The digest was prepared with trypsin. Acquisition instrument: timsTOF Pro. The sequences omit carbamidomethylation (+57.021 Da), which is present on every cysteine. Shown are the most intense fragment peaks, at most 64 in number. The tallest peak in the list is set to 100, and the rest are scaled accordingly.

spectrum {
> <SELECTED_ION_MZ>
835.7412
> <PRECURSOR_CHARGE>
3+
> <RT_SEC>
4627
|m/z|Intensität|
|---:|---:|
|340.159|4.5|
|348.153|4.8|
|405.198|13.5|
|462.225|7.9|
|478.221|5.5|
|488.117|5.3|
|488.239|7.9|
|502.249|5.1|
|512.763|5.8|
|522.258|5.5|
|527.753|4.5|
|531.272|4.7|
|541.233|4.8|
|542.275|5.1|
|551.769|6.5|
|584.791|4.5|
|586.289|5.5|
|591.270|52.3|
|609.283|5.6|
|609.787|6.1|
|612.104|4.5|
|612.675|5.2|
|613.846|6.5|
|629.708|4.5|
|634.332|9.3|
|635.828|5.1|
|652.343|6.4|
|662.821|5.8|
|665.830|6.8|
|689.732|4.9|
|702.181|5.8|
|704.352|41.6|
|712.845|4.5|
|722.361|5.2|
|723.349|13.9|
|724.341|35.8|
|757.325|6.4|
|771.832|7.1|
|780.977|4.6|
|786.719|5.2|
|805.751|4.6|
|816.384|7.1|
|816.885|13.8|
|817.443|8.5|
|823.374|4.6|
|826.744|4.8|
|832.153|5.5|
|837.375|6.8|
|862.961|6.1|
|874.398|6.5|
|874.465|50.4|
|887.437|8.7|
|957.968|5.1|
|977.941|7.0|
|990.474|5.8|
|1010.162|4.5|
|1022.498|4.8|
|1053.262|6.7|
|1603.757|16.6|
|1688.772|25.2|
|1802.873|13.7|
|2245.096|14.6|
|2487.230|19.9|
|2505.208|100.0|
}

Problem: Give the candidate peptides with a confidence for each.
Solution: YPSLTKPEGEDIDWGLLEGETR
Estimated confidence: high, 99%
Competing matches: n/a

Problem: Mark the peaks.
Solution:
462.225 → y4
591.270 → y5
704.352 → y6
817.443 → y7
874.465 → y8
2245.096 → y20
348.153 → b3
551.769 → b10^2
609.283 → b11^2
665.830 → b12^2
723.349 → b13^2
816.384 → b14^2
1688.772 → b15
957.968 → b17^2
1022.498 → b18^2
522.258 → y9-NH3^2
635.828 → y11-H2O^2
2505.208 → precursor
609.787 → b11^2 isotope
816.885 → b14^2 isotope

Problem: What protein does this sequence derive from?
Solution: Plastin-3 (LOC106603334, A0A1S3RKM1, Salmo salar), residues 369 to 390; number of other genes with the same peptide: 1.

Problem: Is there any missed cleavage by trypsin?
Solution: No, none.

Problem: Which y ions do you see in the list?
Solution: y4, y5, y6, y7, y8 and y20.